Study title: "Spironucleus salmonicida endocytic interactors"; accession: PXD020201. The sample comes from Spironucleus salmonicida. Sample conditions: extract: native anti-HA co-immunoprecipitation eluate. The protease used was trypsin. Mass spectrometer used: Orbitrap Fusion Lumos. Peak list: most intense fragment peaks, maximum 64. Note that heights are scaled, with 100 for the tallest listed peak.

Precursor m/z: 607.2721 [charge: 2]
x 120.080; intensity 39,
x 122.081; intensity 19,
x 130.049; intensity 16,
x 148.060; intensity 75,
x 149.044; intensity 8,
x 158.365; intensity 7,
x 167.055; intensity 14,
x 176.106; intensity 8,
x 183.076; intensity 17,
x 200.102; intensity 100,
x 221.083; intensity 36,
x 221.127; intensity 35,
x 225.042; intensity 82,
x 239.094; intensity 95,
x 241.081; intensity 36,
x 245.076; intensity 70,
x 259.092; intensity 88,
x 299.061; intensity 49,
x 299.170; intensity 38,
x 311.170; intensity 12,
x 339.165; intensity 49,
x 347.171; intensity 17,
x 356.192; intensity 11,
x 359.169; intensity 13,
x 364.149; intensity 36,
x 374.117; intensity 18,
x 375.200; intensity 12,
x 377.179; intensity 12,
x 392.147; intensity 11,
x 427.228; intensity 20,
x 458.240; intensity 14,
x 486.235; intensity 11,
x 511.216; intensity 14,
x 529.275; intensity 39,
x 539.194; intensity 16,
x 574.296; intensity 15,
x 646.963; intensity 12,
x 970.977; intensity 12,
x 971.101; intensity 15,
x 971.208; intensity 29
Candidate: AQVGAFTFDEE (99%)
Formula: C54H76N12O20
Calculated monoisotopic mass: 1212.5299 Da
Mass error: -0.2 ppm
Share of listed intensity explained: 54%
From protein: glutamate--tRNA ligase (SS50377_11077, V6LYG6)
Residues: 651-661
Species: Spironucleus salmonicida
Stretches of unproven order: A1-Q2, F8-E10
Assigned peaks: immonium F (120.080), y1-H2O (130.049), y1 (148.060), b2-NH3 (183.076), b2 (200.102), internal-DE (245.076), y2-H2O (259.092), b3 (299.170), b4-NH3 (339.165), b4 (356.192), internal-TFD (364.149), y3-H2O (374.117), internal-VGAF (375.200), internal-GAFT (377.179), internal-FDE (392.147), b5 (427.228), internal-FTFD (511.216), y4 (539.194), b6 (574.296)